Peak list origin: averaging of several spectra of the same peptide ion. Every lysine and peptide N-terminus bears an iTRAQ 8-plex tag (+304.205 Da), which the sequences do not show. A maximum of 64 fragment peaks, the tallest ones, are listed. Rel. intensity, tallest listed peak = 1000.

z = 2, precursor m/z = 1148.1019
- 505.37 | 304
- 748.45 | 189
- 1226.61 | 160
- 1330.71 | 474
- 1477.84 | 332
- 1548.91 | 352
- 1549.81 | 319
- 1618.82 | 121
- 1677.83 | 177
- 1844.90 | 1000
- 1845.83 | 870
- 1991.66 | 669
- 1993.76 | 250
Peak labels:
* 505.37 = b2
* 1226.61 = y8-NH3
* 1330.71 = y9
* 1477.84 = y10
* 1548.91 = y11
* 1549.81 = y11 isotope
* 1677.83 = y12
* 1844.90 = b14
* 1845.83 = b14 isotope
First choice: AELEAFSQFSSDLDK, probable
PTMs: only the fixed ones; Theoretical neutral mass: 2294.1892 Da; Cleavages seen: 6 of 14; Protein match: ATP synthase subunit alpha, chloroplastic (atpA, P56757); Residues: 391-405; Order taken from the database: A1-E2, S7-D14

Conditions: Derived from Arabidopsis thaliana. Ions fragmented via CID. Fragment m/z values are accurate only to about 0.5.